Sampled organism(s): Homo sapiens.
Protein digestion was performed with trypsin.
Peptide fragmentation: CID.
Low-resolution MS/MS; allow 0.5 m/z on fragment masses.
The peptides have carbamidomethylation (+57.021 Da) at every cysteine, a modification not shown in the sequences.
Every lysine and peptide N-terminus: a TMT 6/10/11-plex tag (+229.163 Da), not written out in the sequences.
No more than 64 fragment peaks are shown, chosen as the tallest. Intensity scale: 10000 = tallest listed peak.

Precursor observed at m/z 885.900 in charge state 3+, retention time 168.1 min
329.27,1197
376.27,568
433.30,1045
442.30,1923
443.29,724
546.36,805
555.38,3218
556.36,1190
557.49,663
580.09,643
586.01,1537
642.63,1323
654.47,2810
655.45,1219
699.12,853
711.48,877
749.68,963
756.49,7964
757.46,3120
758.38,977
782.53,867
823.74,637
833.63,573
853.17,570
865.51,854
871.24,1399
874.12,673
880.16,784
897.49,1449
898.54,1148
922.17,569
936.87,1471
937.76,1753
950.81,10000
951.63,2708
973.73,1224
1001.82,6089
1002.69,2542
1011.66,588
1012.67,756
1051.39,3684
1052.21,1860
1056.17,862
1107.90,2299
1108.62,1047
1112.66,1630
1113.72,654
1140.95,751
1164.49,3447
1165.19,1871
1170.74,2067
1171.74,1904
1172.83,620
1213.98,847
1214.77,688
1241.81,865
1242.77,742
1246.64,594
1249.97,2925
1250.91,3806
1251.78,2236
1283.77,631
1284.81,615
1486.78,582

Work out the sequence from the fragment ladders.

Neutral precursor mass: 2654.678 Da, from m/z 885.900 at charge 3+.

The y ladder begins at 19.018 (water plus a proton) and is read from the C-terminus:
y1 376.27: +357.25 = K(+229.16)
y2 433.30: +57.03 = G
y3 546.36: +113.06 = L/I
y5 756.49: +210.13 = a gap (could be L/I + P, in either order)
y7 1170.74: +414.25 = a gap (could be G + K(+229.16), in either order)
y8 1283.77: +113.03 = L/I
Subtracting the last y ion from MH+: 1371.92 = a stretch that the mass alone does not identify

b ladder (N-terminus first), start = proton (1.007):
b1 329.27: +328.26 = V with the terminal +229.16
b2 442.30: +113.03 = L/I
b3 555.38: +113.08 = L/I
b4 654.47: +99.09 = V
b5 711.48: +57.01 = G
b6 782.53: +71.05 = A
b7 897.49: +114.96 = D
b8 1011.66: +114.17 = N

Between the cleavages of b 1011.66 and y 1283.77, by the precursor mass: 361.26 = a stretch that the mass alone does not identify

Partial sequence: VLLVGADN<361.26>L<414.25><210.13>LGK. Any L could be I.

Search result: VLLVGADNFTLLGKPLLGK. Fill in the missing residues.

FTL weighs 361.200, for the gap of 361.26.
GK[TMT6plex] weighs 414.279, for the gap of 414.25.
PL weighs 210.137, for the gap of 210.13.
The whole peptide comes to 2654.671 Da, against 2654.678 measured.

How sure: almost certain
Peaks accounted for: {"b1": 329.27, "y1": 376.27, "y2": 433.30, "b2": 442.30, "b2 13C": 443.29, "y3": 546.36, "b3": 555.38, "b3 13C": 556.36, "b9++": 580.09, "y7++": 586.01, "y8++": 642.63, "b4": 654.47, "b4 13C": 655.45, "y9++": 699.12, "b5": 711.48, "y10++": 749.68, "y5": 756.49, "y5 13C": 757.46, "b6": 782.53, "y12-H2O++": 871.24, "b7": 897.49, "y13++": 937.76, "b14++": 950.81, "y15++": 1001.82, "b8": 1011.66, "y16++": 1051.39, "y17++": 1107.90, "b17++": 1112.66, "b18++": 1140.95, "y18++": 1164.49, "y7": 1170.74, "y7 13C": 1171.74, "y8": 1283.77, "y8 13C": 1284.81}